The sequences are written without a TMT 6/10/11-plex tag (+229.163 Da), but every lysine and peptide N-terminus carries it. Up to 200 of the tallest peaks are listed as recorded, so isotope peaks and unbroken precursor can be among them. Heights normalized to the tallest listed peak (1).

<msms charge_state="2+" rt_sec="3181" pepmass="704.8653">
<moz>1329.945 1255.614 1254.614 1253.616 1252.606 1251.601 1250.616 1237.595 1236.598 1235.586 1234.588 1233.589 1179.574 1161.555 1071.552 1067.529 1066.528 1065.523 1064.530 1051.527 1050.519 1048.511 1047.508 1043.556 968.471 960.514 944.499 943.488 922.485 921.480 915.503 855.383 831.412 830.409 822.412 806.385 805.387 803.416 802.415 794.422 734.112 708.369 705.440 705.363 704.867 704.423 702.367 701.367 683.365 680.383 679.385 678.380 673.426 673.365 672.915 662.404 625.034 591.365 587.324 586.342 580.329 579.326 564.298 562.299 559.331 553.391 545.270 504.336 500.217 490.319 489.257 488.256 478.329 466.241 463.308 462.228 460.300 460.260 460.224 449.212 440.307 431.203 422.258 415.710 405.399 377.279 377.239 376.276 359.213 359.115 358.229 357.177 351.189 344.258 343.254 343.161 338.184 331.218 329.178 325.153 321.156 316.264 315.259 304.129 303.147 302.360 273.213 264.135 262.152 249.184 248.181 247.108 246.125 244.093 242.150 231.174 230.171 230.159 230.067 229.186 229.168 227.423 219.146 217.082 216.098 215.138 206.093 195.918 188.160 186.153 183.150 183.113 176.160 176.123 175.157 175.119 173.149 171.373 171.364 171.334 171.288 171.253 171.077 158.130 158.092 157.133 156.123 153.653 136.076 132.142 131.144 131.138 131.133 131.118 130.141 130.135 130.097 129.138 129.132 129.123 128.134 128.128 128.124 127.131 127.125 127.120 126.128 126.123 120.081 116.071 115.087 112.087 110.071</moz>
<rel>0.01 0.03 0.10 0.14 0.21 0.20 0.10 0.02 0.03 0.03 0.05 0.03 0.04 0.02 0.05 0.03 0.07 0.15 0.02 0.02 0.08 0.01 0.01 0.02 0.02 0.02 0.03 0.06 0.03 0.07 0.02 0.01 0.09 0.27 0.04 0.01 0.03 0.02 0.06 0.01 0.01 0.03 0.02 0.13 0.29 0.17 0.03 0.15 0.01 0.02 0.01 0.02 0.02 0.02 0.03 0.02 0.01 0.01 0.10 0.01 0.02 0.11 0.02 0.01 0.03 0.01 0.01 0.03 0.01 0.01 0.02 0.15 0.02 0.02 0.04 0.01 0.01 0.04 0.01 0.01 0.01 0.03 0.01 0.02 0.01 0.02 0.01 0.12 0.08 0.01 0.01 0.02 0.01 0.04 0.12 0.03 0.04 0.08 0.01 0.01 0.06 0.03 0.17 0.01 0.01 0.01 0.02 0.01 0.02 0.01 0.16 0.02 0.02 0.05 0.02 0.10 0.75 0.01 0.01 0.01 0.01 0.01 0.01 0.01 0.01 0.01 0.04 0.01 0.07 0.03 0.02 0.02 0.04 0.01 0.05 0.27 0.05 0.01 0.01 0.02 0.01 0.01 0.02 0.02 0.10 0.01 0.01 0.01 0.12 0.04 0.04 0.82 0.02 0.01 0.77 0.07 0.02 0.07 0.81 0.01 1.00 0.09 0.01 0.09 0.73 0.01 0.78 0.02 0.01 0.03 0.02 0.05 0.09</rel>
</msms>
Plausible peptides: {"EEVNELQYR": "near certain, 99%"}
Modifications: only the fixed ones
Formula: C58[13C]4H98N15[15N]O21
Share of listed intensity explained: 72%
Bonds covered: 8 of 8
Precursor neutral mass: 1407.716 Da
Order not fixed by the main ion series: none
Fragment matches: 112.087: Imm-R-NH3 | 126.123: tag reporter | 126.128: tag reporter | 127.120: tag reporter | 127.125: tag reporter | 127.131: tag reporter | 128.124: tag reporter | 128.128: tag reporter | 128.134: tag reporter | 129.132: tag reporter | 129.138: tag reporter | 130.135: tag reporter | 130.141: tag reporter | 131.133: tag reporter | 131.138: tag reporter | 131.144: tag reporter | 132.142: tag reporter isotope | 136.076: Imm-Y | 158.092: y1-NH3 | 175.119: y1 | 176.123: y1 isotope | 230.171: whole tag | 231.174: whole tag isotope | 321.156: y2-NH3 | 325.153: int(EVN-H2O) | 331.218: a1 | 338.184: y2 | 343.161: int(EVN) | 357.177: int(NEL) | 359.213: b1 | 449.212: y3-NH3 | 460.260: a2 | 466.241: y3 | 488.256: b2 | 489.257: b2 isotope | 559.331: a3 | 562.299: y4-NH3 | 579.326: y4 | 580.329: y4 isotope | 587.324: b3 | 701.367: b4 | 702.367: b4 isotope | 704.867: prec++ | 705.363: prec++ isotope | 708.369: y5 | 802.415: a5 | 803.416: a5 isotope | 805.387: y6-NH3 | 806.385: y6-NH3 isotope | 822.412: y6 | 830.409: b5 | 831.412: b5 isotope | 915.503: a6 | 921.480: y7 | 922.485: y7 isotope | 943.488: b6 | 944.499: b6 isotope | 1043.556: a7 | 1050.519: y8 | 1051.527: y8 isotope | 1071.552: b7

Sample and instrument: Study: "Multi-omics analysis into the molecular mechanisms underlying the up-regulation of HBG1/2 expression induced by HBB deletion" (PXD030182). Origin (species): Homo sapiens. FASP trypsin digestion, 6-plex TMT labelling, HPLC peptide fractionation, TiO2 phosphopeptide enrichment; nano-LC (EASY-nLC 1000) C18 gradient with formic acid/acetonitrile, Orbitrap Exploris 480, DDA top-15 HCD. The sample: strain: HUDEP2; material: cells; mixed conditions: wild type and HBB knockout. Peptides were generated by digestion with trypsin. Fragmentation was done with HCD.